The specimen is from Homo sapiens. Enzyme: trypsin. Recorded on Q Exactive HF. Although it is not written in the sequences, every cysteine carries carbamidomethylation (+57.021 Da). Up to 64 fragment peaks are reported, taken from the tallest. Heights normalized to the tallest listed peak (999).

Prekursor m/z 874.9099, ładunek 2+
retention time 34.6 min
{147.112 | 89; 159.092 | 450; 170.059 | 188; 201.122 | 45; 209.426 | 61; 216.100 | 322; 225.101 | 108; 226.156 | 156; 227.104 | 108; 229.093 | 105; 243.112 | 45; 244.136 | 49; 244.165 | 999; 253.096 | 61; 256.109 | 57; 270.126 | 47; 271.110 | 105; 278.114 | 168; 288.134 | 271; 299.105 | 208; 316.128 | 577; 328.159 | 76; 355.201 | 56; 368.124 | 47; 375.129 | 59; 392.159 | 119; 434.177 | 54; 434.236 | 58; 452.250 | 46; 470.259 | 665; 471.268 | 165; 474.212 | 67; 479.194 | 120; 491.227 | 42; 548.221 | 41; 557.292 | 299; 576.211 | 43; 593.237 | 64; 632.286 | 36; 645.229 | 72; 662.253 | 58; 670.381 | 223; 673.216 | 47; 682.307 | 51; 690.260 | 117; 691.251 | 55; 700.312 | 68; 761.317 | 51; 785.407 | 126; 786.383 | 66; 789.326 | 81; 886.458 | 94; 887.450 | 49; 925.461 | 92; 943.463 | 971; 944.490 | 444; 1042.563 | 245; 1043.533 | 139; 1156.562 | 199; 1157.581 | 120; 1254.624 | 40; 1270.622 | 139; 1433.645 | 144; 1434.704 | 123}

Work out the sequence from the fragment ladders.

In neutral form, the 2+ precursor at m/z 874.9099 has a mass of 1747.805 Da.

With water plus a proton (19.018) as the starting point, the y ladder from the C-terminus reads:
y1 147.112: +128.094 = K
y2 244.165: +97.053 = P
y4 470.259: +226.094 = maybe E + P; order not shown
y5 557.292: +87.033 = S
y6 670.381: +113.089 = L/I
y7 785.407: +115.026 = D
y8 886.458: +101.051 = T
y9 943.463: +57.005 = G
y11 1156.562: +213.099 = maybe N + V; order not shown
y12 1270.622: +114.060 = N
MH+ minus the last y ion: 478.19 = a gap that this step does not resolve

b ladder, read from the N-terminal end, beginning with a proton (1.007):
b2 316.128: +315.121 = maybe E + W; order not shown
b3 479.194: +163.066 = Y
b4 593.237: +114.043 = N

Partial sequence: [315.121 Da]YN[213.099 Da]GTDLS[226.094 Da]PK. Leu and Ile weigh the same, so both are written L.

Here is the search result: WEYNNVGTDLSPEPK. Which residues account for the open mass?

315.121 = WE (calculated 315.122)
213.099 = NV (calculated 213.111)
226.094 = PE (calculated 226.095)
Peptide mass: 1747.805 Da (calculated).

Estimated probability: 0.99
Assignments: 147.112 -> y1; 159.092 -> immonium W; 201.122 -> internal-LS; 226.156 -> y2-H2O; 227.104 -> internal-PE; 229.093 -> internal-NN; 244.165 -> y2; 278.114 -> internal-YN; 288.134 -> a2; 316.128 -> b2; 328.159 -> internal-NNV; 355.201 -> y3-H2O; 452.250 -> y4-H2O; 470.259 -> y4; 479.194 -> b3; 491.227 -> internal-YNNV; 557.292 -> y5; 576.211 -> b4-NH3; 593.237 -> b4; 670.381 -> y6; 690.260 -> b5-NH3; 785.407 -> y7; 789.326 -> b6-NH3; 886.458 -> y8; 925.461 -> y9-H2O; 943.463 -> y9; 1156.562 -> y11; 1270.622 -> y12